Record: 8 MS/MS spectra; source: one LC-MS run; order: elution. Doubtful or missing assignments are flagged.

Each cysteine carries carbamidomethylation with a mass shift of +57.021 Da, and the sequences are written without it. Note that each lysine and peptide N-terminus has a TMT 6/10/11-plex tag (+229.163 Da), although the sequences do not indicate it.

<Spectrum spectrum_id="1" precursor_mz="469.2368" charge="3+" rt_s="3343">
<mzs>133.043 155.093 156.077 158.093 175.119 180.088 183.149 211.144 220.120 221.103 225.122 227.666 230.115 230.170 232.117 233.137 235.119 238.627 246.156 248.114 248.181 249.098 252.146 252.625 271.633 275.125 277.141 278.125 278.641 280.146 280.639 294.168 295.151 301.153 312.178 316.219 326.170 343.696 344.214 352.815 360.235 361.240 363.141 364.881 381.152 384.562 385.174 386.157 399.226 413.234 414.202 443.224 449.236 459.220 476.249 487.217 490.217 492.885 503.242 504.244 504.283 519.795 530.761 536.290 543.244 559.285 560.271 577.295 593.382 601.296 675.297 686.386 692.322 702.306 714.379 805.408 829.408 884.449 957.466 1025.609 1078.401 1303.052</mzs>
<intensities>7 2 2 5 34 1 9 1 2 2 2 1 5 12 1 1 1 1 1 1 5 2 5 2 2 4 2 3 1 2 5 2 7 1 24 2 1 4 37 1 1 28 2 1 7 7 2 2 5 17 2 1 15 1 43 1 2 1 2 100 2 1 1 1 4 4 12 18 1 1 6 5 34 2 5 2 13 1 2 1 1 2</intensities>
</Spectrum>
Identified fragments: 175.119 y1, 312.178 y2, 449.236 y3, 225.122 y3(2+), 577.295 y4, 692.322 y5, 805.408 y6, 344.214 b1, 504.244 b2, 601.296 b3, 714.379 b4, 829.408 b5, 957.466 b6, 158.093 y1-NH3, 294.168 y2-H2O, 295.151 y2-NH3, 559.285 y4-H2O, 560.271 y4-NH3, 280.639 y4-NH3(2+), 675.297 y5-NH3, 884.449 y7-H2O, 443.224 y7-NH3(2+), 487.217 b2-NH3, 316.219 a1, 476.249 a2, 686.386 a4, 183.149 internal PI-CO, 211.144 internal PI, 275.125 internal HH, 326.170 internal PID, 381.152 internal DQH, 133.043 Imm-C(cam), 230.170 cleaved tag
ID: NCPIDQHHR [99%]

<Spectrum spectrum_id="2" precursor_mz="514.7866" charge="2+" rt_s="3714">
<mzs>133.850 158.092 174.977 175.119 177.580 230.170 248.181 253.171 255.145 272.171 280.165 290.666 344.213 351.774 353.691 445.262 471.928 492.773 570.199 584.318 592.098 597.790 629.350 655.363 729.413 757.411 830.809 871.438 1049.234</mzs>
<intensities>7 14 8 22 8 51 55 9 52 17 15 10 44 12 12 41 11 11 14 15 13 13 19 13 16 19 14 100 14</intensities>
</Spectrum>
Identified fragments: 175.119 y1, 272.171 y2, 584.318 y5, 344.213 b1, 445.262 b2, 629.350 b4, 757.411 b5, 158.092 y1-NH3, 255.145 y2-NH3, 729.413 a5, 230.170 cleaved tag
ID: NTPSQPR [98%]

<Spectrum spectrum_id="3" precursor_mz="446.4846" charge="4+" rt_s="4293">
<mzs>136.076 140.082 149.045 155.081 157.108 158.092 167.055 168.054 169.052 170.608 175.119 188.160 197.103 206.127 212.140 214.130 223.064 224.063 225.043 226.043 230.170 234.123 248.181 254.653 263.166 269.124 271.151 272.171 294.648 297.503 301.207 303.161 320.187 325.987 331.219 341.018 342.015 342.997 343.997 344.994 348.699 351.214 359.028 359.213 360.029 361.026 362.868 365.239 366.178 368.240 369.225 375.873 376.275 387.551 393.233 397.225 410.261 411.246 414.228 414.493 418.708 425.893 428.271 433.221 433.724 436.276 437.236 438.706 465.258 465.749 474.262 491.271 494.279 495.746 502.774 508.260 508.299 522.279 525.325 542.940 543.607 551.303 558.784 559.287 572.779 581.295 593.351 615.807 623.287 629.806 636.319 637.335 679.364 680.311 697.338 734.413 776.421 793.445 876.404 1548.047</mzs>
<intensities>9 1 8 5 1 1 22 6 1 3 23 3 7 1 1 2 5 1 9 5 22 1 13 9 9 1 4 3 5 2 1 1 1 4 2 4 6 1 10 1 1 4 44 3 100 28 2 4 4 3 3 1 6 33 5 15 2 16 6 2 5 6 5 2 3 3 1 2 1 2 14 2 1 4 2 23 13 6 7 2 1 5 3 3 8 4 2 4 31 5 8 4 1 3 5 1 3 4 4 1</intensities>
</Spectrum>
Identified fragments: 175.119 y1, 331.219 y2, 428.271 y3, 525.325 y4, 263.166 y4(2+), 320.187 y5(2+), 348.699 y6(2+), 793.445 y7, 397.225 y7(2+), 297.503 y8(3+), 474.262 y9(2+), 387.551 y11(3+), 425.893 y12(3+), 393.233 b1, 508.260 b2, 623.287 b3, 680.311 b4, 418.708 b5(2+), 495.746 b7(2+), 572.779 b9(2+), 629.806 b10(2+), 157.108 y1-H2O, 158.092 y1-NH3, 410.261 y3-H2O, 411.246 y3-NH3, 206.127 y3-NH3(2+), 508.299 y4-NH3, 254.653 y4-NH3(2+), 679.364 y6-NH3, 776.421 y7-NH3, 437.236 y8-NH3(2+), 465.749 y9-NH3(2+), 876.404 b6-NH3, 438.706 b6-NH3(2+), 365.239 a1, 269.124 internal PGN, 271.151 internal GRG, 351.214 internal PPR, 366.178 internal PPGN, 465.258 internal NPPR, 136.076 Imm-Y, 230.170 cleaved tag
ID: YDDGRGPPGNPPRR [99%]

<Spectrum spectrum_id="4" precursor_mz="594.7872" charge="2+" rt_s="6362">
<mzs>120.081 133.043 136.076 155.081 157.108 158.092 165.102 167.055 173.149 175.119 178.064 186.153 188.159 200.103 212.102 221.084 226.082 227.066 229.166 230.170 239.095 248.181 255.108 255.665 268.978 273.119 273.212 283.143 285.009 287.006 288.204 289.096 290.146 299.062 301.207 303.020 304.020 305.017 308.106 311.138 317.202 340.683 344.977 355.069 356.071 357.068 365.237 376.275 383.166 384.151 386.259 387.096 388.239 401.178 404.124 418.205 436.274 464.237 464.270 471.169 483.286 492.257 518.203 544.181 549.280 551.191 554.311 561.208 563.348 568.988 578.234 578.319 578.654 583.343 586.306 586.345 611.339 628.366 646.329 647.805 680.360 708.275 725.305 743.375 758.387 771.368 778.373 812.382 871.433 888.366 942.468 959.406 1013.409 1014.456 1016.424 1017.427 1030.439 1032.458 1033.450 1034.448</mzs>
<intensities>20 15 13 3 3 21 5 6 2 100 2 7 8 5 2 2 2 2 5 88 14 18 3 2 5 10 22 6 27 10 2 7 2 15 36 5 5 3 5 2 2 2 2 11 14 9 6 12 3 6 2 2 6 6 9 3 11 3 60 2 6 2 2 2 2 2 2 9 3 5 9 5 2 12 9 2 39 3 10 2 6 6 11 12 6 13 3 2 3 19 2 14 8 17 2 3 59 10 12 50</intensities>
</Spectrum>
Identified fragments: 175.119 y1, 290.146 y2, 418.205 y3, 578.234 y4, 725.305 y5, 888.366 y6, 301.207 b1, 464.270 b2, 611.339 b3, 771.368 b4, 1014.456 b6, 157.108 y1-H2O, 158.092 y1-NH3, 273.119 y2-NH3, 401.178 y3-NH3, 561.208 y4-NH3, 708.275 y5-NH3, 273.212 a1, 436.274 a2, 583.343 a3, 743.375 a4, 283.143 internal YF-CO, 289.096 internal CQ, 308.106 internal FC, 311.138 internal YF, 404.124 internal CQD, 471.169 internal YFC, 551.191 internal FCQD, 120.081 Imm-F, 133.043 Imm-C(cam), 136.076 Imm-Y, 230.170 cleaved tag
ID: AYFCQDR [99%]

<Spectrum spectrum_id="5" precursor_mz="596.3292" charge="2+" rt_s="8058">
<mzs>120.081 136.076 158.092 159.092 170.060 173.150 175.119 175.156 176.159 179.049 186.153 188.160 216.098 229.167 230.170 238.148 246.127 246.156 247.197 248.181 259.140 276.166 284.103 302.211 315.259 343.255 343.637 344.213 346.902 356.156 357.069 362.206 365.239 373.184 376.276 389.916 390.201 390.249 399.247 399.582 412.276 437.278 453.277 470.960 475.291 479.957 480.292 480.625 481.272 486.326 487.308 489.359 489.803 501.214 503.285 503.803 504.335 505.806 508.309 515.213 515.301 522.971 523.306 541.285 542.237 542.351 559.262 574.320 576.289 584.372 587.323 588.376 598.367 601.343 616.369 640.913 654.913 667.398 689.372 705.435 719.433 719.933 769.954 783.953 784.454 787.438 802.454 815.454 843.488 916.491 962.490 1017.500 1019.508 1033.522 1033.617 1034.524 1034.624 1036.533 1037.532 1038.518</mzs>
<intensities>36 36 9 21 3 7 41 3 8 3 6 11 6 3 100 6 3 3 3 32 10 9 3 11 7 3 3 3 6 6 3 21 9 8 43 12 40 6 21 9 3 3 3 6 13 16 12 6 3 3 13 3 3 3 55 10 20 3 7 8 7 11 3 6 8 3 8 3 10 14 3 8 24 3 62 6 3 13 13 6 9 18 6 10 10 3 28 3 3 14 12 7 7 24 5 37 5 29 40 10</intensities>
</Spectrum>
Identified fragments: 175.119 y1, 276.166 y2, 576.289 y4, 689.372 y5, 390.201 b1, 503.285 b2, 616.369 b3, 802.454 b4, 916.491 b5, 158.092 y1-NH3, 259.140 y2-NH3, 373.184 y3-NH3, 559.262 y4-NH3, 784.454 y6-H2O, 362.206 a1, 475.291 a2, 588.376 a3, 587.323 parent-H2O(2+), 159.092 Imm-W, 230.170 cleaved tag
ID: CIIWNTR [98%]

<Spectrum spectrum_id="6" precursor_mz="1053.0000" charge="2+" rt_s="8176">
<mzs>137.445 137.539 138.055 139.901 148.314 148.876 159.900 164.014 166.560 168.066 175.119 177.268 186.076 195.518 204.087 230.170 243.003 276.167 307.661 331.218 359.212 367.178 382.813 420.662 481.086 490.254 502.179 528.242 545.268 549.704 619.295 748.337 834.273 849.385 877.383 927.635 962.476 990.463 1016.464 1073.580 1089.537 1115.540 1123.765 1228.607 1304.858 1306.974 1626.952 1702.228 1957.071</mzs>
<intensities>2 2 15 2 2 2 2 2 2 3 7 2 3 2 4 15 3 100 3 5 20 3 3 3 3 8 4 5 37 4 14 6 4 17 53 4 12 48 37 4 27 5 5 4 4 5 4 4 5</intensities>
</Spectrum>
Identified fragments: 175.119 y1, 276.167 y2, 545.268 y5, 1016.464 y10, 1115.540 y11, 1228.607 y12, 359.212 b1, 490.254 b2, 619.295 b3, 748.337 b4, 877.383 b5, 990.463 b6, 1089.537 b7, 528.242 y5-NH3, 331.218 a1, 849.385 a5, 962.476 a6, 230.170 cleaved tag
ID: EMEEELVPTGSEPGDTR [99%]

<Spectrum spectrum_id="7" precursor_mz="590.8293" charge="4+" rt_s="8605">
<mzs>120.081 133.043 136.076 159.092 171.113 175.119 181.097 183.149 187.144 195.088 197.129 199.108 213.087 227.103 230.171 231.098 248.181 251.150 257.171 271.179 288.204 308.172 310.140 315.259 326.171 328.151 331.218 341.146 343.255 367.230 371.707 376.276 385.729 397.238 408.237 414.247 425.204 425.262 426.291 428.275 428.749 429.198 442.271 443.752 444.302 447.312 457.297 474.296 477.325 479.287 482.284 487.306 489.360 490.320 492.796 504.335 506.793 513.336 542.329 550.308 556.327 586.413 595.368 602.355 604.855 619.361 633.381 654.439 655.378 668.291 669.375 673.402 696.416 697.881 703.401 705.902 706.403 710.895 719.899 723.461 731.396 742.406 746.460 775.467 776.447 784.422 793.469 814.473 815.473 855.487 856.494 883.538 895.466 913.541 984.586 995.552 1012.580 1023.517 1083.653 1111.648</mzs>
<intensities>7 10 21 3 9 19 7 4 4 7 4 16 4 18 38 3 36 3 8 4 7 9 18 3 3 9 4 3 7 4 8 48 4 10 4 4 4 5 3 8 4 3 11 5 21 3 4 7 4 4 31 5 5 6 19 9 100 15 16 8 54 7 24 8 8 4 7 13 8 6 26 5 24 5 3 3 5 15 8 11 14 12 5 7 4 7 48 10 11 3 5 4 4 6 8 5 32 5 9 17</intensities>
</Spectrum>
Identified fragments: 175.119 y1, 288.204 y2, 425.262 y3, 482.284 y4, 595.368 y5, 696.416 y6, 793.469 y7, 397.238 y7(2+), 308.172 y8(3+), 673.402 b3, 385.729 b4(2+), 883.538 b5, 442.271 b5(2+), 1012.580 b6, 506.793 b6(2+), 1111.648 b7, 556.327 b7(2+), 604.855 b8(2+), 669.375 b9(2+), 719.899 b10(2+), 784.422 b11(2+), 271.179 y2-NH3, 408.237 y3-NH3, 776.447 y7-NH3, 995.552 b6-NH3, 710.895 b10-H2O(2+), 984.586 a6, 1083.653 a7, 171.113 internal LG, 181.097 internal PT-H2O, 195.088 internal GH, 197.129 internal VP, 199.108 internal PT, 213.087 internal ET-H2O, 227.103 internal PE, 231.098 internal ET, 251.150 internal HL, 310.140 internal PET-H2O, 326.171 internal EVP, 328.151 internal PET, 429.198 internal TEPT, 619.361 internal PTLGHL, 159.092 Imm-W, 230.171 cleaved tag
ID: RTWPLEVPETEPTLGHLR [99%]
Further peaks fit a co-eluting peptide: TLPLCVIGGDHK/3 at m/z 590.01, with 376.276 y1, 444.302 b2, 513.336 y2, 654.439 b4, 742.406 y5, 814.473 b5, 855.487 y6, 913.541 b6

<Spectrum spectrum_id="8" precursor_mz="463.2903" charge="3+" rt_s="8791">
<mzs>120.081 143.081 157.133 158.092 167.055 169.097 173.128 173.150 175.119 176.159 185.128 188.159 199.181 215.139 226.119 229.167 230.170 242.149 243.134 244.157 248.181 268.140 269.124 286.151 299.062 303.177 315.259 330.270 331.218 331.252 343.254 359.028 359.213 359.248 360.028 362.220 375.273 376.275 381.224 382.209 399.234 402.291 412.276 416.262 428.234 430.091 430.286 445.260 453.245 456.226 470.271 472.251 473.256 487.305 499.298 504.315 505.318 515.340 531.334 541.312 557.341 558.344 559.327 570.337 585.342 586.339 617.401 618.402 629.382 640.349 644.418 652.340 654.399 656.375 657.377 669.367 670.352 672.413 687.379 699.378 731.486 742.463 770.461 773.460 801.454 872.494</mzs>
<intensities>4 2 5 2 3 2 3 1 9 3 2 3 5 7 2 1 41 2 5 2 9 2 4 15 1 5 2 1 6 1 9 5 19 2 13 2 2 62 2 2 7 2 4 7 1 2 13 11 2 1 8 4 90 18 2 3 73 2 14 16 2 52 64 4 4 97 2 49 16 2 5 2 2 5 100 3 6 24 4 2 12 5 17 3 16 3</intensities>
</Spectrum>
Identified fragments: 376.275 y1, 505.318 y2, 618.402 y3, 731.486 y4, 359.213 b1, 473.256 b2, 586.339 b3, 657.377 b4, 770.461 b5, 359.248 y1-NH3, 487.305 y2-H2O, 244.157 y2-H2O(2+), 456.226 b2-NH3, 640.349 b4-NH3, 331.218 a1, 445.260 a2, 558.344 a3, 629.382 a4, 742.463 a5, 157.133 internal LA-CO, 185.128 internal LA, 215.139 internal LE-CO, 243.134 internal LE, 230.170 cleaved tag
ID: ENLAILEK [60%]; or ENLALLEK [35%]

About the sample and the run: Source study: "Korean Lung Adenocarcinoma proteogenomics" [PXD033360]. Species sampled: Homo sapiens. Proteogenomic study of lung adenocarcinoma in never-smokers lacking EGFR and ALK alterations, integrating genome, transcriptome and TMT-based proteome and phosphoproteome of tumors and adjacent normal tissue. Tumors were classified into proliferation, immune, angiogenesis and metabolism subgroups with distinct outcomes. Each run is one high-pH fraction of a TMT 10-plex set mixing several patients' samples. Sample conditions: material: lung tissue; clinical group: never-smoker lung adenocarcinoma without EGFR or ALK alteration; extract: tryptic peptides, high-pH reversed-phase fraction, global proteome; fraction: 19. Digested with trypsin. Instrument and fragmentation method: Q Exactive, HCD.